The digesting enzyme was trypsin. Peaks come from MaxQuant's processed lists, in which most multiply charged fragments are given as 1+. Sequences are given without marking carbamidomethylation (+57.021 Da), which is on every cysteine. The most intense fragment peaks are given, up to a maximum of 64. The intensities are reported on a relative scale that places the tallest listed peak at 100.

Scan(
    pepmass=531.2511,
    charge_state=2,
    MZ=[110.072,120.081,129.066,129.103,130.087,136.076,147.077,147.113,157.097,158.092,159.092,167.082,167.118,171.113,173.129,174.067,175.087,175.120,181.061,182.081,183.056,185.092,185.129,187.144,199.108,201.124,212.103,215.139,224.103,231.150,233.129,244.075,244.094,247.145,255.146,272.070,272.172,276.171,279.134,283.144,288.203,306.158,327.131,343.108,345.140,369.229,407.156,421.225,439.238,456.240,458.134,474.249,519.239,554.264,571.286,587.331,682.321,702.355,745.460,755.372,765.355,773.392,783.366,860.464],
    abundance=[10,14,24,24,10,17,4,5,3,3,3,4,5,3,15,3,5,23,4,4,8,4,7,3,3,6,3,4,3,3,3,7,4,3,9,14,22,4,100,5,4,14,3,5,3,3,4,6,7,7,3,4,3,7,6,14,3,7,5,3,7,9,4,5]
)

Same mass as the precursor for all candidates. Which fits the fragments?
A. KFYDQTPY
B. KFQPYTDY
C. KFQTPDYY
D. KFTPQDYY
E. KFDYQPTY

Answer: A
b and y ions matched in the spectrum: 7 for A, 2 for B, 3 for C, 3 for D and 4 for E.

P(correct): 99%
Peaks accounted for: immonium F = 120.081, immonium Y = 136.076, y1 = 182.081, b2 = 276.171, y2 = 279.134, DQT-H2O internal = 327.131, DQT internal = 345.140, YDQ internal = 407.156, b3-H2O = 421.225, b3 = 439.238, b4 = 554.264, b5 = 682.321, a6 = 755.372, b6-H2O = 765.355, b6 = 783.366